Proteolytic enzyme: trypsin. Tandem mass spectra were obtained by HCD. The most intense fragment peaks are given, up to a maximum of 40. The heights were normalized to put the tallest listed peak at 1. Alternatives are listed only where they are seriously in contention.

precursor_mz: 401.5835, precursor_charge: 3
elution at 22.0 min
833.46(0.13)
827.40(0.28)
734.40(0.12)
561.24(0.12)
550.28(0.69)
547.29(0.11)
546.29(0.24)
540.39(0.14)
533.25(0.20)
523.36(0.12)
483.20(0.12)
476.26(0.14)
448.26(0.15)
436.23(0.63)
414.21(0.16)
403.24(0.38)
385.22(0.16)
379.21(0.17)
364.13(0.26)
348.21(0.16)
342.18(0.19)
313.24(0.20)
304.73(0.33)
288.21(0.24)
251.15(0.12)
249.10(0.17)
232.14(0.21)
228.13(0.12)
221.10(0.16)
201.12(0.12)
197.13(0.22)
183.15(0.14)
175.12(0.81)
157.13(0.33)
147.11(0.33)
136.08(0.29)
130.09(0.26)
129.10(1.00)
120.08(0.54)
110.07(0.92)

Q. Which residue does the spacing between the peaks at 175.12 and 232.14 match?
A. The two peaks differ by 57.02; this matches glycine (G), residue mass 57.02.

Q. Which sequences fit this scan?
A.
1. KIKIGINGFGR - 99%

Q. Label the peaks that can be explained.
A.
imm(F)	120.08
y1	175.12
y2	232.14
internal GING	342.18
y3	379.21
y4	436.23
b5-NH3	523.36
y5-NH3	533.25
b5	540.39
y5	550.28
y8	833.46

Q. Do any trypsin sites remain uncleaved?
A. 2 altogether: after K1 and K3.

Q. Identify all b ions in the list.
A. b5.

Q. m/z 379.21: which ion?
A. Identity of m/z 379.21: y3 - the last 3 residues (FGR), charge 1+.